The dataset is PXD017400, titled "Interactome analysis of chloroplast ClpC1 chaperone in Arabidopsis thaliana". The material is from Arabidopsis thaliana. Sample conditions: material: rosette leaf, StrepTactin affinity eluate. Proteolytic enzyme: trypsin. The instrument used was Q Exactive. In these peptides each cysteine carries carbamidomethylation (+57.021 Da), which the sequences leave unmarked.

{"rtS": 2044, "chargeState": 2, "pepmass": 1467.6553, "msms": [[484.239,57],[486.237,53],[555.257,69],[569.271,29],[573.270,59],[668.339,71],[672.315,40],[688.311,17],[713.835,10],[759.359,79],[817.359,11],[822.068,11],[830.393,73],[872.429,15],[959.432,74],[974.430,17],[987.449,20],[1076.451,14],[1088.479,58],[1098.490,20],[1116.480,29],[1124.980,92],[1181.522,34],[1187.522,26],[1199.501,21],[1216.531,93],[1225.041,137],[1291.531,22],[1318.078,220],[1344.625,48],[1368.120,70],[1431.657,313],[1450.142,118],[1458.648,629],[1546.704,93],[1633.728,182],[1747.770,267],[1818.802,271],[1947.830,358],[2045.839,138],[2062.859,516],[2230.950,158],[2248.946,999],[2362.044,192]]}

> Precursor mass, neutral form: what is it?
2933.296 Da, which is the difference m/z − 1.00728 multiplied by 2.

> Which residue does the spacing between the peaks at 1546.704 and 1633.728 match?
Taking the difference yields 87.024, in agreement with serine (S), residue mass 87.032.

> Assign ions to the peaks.
484.24	y_4
486.24	b_4
555.26	b_5-18
573.27	b_5
668.34	b_6-18
672.32	y_6
759.36	y_7
817.36	y_15^2
830.39	y_8
872.43	b_7
959.43	y_9
974.43	y_18^2
987.45	b_8
1088.48	y_10
1098.49	b_9-18
1116.48	b_9
1124.98	y_20^2
1181.52	y_21^2
1187.52	b_10
1199.50	y_11-17
1216.53	y_11
1225.04	y_22^2
1318.08	y_23^2
1344.63	y_12
1431.66	y_13
1458.65	prec-18^2
1546.70	y_14
1633.73	y_15
1747.77	y_16
1818.80	y_17
1947.83	y_18
2045.84	y_19-17
2062.86	y_19
2230.95	y_20-18
2248.95	y_20
2362.04	y_21

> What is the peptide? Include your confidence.
* EAVWSIWDEANSDSKQEEASSTSYSK 99%

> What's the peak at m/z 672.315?
Peak at m/z 672.315, assigned y_6: the last 6 residues (STSYSK), charge 1+.